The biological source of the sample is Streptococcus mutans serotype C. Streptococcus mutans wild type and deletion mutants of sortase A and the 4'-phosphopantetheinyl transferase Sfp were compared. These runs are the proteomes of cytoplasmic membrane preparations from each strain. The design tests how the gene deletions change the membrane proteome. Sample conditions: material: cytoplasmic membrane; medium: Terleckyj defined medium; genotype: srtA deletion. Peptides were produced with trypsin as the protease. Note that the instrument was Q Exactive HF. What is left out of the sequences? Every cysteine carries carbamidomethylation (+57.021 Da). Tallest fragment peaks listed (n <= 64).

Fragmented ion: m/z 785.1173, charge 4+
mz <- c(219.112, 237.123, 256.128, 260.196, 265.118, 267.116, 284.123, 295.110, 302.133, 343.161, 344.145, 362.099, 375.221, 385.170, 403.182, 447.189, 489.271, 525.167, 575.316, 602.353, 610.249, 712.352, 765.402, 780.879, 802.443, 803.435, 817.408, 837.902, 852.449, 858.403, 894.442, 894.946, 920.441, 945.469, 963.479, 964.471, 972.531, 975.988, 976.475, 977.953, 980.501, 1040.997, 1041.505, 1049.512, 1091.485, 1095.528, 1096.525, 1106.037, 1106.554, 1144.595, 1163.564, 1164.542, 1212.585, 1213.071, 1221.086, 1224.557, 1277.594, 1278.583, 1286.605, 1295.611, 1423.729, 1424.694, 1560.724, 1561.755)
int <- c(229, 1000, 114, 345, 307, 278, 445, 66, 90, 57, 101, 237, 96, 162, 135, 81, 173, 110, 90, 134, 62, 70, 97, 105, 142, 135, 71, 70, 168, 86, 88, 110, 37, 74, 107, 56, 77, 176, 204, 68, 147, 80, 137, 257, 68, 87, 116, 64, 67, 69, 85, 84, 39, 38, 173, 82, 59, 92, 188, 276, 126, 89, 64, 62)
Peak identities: 260.196 is y2+ +LK | 375.221 is y3+ +D | 489.271 is y4+ +N | 602.353 is y5+ +I | 765.402 is y6+ +Y | 852.449 is y7+ +S | 980.501 is y8+ +Q | 1095.528 is y9+ +D | 1224.557 is y10+ +E | 1295.611 is y11+ +A | 1423.729 is y12+ +K | 712.352 is y12++ | 780.879 is y13++ +H | 837.902 is y14++ +N | 894.442 is y15++ +L | 975.988 is y16++ +Y | 1049.512 is y17++ +F | 1106.037 is y18++ +I | 1163.564 is y19++ +D | 1221.086 is y20++ +D | 1286.605 is y21++ +M | 302.133 is b3+ +DSV | 403.182 is b4+ +T | 963.479 is y8-NH3+ | 1277.594 is y11-H2O+ | 1278.583 is y11-NH3+ | 1040.997 is y17-NH3++ | 1212.585 is y20-NH3++ | 284.123 is b3-H2O+ | 385.170 is b4-H2O+ | 237.123 is TY-CO internal | 265.118 is TY internal | 267.116 is YM-CO internal | 295.110 is YM internal | 343.161 is IND internal | 344.145 is DDI internal | 362.099 is MDD internal | 525.167 is YMDD internal | 894.946 is y15++ isotope | 1041.505 is y17-NH3++ isotope | 1096.525 is y9+ isotope
First choice: DSVTYMDDIFYLNHKAEDQSYINDLK
Estimated confidence: 0.99
Modifications: none; Molecular formula: C139H205N33O48S; Error: +2.1 ppm; Share of listed intensity explained: 77%; Bonds covered: 22 of 25